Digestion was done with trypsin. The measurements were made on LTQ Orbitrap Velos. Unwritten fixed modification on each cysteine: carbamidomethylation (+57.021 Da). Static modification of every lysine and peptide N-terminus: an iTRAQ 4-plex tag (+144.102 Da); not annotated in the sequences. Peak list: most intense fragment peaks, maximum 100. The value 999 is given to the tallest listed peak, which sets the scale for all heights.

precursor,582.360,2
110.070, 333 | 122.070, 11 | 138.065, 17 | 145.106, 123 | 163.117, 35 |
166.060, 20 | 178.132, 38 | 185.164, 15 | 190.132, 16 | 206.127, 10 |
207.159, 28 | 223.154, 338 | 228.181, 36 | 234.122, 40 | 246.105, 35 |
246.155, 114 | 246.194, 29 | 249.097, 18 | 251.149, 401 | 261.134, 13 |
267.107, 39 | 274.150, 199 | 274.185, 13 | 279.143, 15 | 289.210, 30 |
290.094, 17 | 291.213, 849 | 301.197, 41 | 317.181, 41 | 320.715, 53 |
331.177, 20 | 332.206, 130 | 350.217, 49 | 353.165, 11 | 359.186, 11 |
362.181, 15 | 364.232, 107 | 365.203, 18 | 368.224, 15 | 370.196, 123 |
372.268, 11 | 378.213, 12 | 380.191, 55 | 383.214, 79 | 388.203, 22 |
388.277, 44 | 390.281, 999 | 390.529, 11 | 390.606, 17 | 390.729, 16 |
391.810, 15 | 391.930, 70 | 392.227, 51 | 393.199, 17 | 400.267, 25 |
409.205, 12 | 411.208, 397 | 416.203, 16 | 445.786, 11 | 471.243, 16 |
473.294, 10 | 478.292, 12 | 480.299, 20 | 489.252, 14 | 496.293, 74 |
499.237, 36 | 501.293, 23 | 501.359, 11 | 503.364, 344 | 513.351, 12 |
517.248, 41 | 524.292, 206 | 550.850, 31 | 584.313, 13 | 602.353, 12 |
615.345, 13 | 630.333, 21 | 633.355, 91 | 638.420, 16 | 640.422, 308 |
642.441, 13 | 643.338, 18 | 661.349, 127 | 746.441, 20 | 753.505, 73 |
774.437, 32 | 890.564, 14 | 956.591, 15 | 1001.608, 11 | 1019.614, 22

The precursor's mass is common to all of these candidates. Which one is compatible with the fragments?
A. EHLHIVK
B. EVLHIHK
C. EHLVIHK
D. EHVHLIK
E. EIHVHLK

EHLHIVK, choice A. b and y ions that find a matching peak: 14 for A, 4 for B, 9 for C, 6 for D and 7 for E.

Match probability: 0.99
Interpreted peaks: y2 = 390.281 | y1 = 291.213 | internal HL = 251.149 | b2 = 411.208 | y3 = 503.364 | internal HL-CO = 223.154 | Imm-H = 110.070 | y4 = 640.422 | b3 = 524.292 | b1 = 274.150 | b4 = 661.349 | cleaved tag = 145.106 | a1 = 246.155 | internal LHI = 364.232 | a4 = 633.355 | a2 = 383.214 | a3 = 496.293 | y5 = 753.505 | y4^2 = 320.715 | internal HIV = 350.217 | b5 = 774.437 | internal HLHI = 501.293 | internal HLH = 388.203 | a5 = 746.441 | b4^2 = 331.177 | b4-H2O = 643.338 | b2-H2O = 393.199 | y6 = 890.564 | y1-NH3 = 274.185 | y2-H2O = 372.268 | y6^2 = 445.786